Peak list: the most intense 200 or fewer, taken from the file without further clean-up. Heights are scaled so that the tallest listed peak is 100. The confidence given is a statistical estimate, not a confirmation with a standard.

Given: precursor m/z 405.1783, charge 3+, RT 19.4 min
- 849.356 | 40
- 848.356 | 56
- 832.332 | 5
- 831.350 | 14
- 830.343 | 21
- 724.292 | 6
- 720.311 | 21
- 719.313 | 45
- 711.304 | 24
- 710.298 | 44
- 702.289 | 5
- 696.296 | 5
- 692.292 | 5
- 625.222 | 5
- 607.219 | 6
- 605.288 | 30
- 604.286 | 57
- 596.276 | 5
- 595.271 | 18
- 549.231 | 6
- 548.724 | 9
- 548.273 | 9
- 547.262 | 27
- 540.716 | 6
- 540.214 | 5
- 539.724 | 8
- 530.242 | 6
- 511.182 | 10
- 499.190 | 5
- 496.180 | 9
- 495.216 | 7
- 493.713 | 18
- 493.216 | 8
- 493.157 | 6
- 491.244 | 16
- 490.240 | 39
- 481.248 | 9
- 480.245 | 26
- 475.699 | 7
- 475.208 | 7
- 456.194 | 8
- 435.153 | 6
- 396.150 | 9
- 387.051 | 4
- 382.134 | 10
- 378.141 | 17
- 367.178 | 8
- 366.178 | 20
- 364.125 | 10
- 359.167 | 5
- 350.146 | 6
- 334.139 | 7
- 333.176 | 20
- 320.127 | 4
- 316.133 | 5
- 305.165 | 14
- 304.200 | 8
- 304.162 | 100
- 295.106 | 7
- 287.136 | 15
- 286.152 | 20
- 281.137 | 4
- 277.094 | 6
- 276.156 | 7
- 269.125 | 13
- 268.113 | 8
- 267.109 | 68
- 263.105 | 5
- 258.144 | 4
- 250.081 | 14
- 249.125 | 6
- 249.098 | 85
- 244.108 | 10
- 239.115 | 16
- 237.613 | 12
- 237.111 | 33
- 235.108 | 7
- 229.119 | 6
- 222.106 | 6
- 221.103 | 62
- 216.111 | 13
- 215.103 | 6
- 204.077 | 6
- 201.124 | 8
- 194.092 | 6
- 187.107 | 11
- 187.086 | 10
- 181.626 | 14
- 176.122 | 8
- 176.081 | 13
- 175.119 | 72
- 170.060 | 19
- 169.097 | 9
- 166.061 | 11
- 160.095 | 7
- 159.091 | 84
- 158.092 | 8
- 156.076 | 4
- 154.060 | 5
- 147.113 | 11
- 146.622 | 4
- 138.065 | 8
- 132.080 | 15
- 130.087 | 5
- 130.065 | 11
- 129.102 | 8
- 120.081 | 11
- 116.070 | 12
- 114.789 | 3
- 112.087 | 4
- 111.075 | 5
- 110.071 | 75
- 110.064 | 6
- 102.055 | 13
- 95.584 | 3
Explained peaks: y2 (304.162), internal EH-H2O (249.098), immonium W (159.091), immonium H (110.071), y1 (175.119), internal EH (267.109), y5 (604.286), y7 (848.356), y6 (719.313), y7 isotope (849.356), y3 (490.240), y3-NH3++ (237.111), y5 isotope (605.288), y4 (547.262), y7-H2O (830.343), y6 isotope (720.311), b3 (366.178), y2-H2O (286.152), internal EHE-H2O (378.141), internal EH-CO (239.115), y3 isotope (491.244), y2-NH3 (287.136), y7-H2O isotope (831.350), y2 isotope (305.165), internal GW-CO (216.111), immonium E (102.055), y3-NH3++ isotope (237.613), internal HED (382.134), internal HED-H2O (364.125), internal EHED (511.182), internal GW (244.108), internal EHE (396.150), y9-H2O++ (548.724), y1-NH3 (158.092), internal EH isotope (268.113), b3 isotope (367.178), y8++ (493.216), y1 isotope (176.122), a2 (201.124), immonium W isotope (160.095), b4 (495.216), b6++ (334.139), b7 (724.292), y4-NH3 (530.242), b2 (229.119), y6-NH3 (702.289), a7 (696.296), immonium H isotope (111.075), internal WE (316.133), immonium R-NH3 (112.087)
Peptide candidates:
* VEHEDGGWER [secure]
Chemical formula: C51H72N16O19
Error: -2.4 ppm
Share of listed intensity explained: 65%
Backbone bonds with an ion: 8 of 9
Observed mass: 1212.513 Da
Cleavage: one end was not made by the enzyme

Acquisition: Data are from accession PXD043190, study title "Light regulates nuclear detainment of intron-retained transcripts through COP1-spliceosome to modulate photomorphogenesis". The sample analysed here came from Arabidopsis thaliana. Sample conditions: genotype: DCS1 overexpression (YFP tag); treatment: immunoprecipitation bait DCS1 (YFP tag). The peptides result from digestion with trypsin. Precursors were fragmented using HCD; instrument: Orbitrap Fusion.